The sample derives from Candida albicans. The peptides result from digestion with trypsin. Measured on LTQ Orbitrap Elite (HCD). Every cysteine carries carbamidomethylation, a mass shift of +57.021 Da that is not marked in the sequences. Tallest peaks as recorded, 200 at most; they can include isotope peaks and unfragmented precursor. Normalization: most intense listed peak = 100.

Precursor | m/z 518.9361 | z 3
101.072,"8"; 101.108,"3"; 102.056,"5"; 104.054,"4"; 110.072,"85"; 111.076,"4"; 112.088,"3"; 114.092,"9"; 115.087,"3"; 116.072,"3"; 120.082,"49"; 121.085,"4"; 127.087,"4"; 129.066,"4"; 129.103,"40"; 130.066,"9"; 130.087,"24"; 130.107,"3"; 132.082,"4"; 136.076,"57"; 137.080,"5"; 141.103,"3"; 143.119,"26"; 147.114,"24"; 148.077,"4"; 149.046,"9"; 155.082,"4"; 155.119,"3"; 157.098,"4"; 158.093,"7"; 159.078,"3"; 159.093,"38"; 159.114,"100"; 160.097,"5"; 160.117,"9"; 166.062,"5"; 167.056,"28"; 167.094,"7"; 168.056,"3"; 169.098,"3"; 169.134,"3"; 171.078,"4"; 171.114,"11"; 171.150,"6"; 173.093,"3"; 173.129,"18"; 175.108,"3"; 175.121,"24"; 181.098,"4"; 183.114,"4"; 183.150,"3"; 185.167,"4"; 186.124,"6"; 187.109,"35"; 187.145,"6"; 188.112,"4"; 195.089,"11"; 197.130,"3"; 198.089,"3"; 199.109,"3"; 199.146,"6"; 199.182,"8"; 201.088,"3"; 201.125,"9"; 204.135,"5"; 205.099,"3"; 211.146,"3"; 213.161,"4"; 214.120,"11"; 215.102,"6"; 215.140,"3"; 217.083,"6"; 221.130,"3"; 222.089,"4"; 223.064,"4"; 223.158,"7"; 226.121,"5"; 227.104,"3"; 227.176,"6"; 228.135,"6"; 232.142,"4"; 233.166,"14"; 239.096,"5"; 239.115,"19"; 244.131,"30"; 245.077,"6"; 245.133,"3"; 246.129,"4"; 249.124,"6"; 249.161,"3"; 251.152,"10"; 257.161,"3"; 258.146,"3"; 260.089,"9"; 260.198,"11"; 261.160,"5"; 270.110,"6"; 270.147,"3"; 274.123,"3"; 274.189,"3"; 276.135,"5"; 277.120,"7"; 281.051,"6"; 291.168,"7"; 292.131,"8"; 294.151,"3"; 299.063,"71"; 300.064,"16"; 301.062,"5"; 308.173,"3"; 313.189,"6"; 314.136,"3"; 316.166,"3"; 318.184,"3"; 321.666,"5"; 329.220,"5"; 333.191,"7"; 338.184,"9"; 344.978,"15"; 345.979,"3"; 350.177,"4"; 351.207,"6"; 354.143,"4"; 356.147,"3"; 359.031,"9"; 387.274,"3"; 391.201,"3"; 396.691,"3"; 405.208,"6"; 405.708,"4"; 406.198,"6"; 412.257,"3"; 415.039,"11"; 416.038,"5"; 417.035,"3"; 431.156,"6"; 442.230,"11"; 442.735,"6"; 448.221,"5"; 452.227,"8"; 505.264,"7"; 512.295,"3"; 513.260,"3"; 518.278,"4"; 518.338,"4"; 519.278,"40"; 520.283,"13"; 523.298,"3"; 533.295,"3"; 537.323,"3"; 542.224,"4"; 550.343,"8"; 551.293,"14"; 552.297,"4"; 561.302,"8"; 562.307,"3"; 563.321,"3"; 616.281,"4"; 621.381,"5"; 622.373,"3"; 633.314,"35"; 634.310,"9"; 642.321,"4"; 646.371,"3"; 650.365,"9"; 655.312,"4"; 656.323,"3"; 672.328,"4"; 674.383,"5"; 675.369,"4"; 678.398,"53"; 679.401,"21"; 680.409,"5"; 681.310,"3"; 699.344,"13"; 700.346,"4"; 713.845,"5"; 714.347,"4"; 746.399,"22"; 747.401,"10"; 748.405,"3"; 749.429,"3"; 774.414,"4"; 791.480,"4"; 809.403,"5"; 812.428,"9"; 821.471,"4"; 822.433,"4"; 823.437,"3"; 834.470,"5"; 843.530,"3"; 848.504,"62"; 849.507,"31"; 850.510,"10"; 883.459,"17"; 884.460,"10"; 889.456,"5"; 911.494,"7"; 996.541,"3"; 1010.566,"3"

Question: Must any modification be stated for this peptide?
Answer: Negative.

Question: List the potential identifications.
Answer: KDEWIHINWTGR [secure, 99%]

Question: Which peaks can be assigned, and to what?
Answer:
101.108 a1+
102.056 Imm-E
110.072 Imm-H
111.076 Imm-H isotope
112.088 Imm-R-NH3
158.093 y1-NH3+
159.093 Imm-W
160.097 Imm-W isotope
175.121 y1+
226.121 b2-H2O+
227.104 b2-NH3+
232.142 y2+
244.131 b2+
245.133 b2+ isotope
316.166 y3-NH3+
333.191 y3+
356.147 b3-NH3+
396.691 b6-NH3++
405.208 b6++
405.708 b6++ isotope
431.156 internal-DEW
442.230 y7++
442.735 y7++ isotope
513.260 prec-NH3+++
542.224 b4-NH3+
616.281 y5-NH3+
633.314 y5+
655.312 b5-NH3+
672.328 b5+
713.845 y11++
714.347 y11++ isotope
746.399 y6+
747.401 y6+ isotope
748.405 y6+ 2nd isotope
809.403 b6+
883.459 y7+
884.460 y7+ isotope
996.541 y8+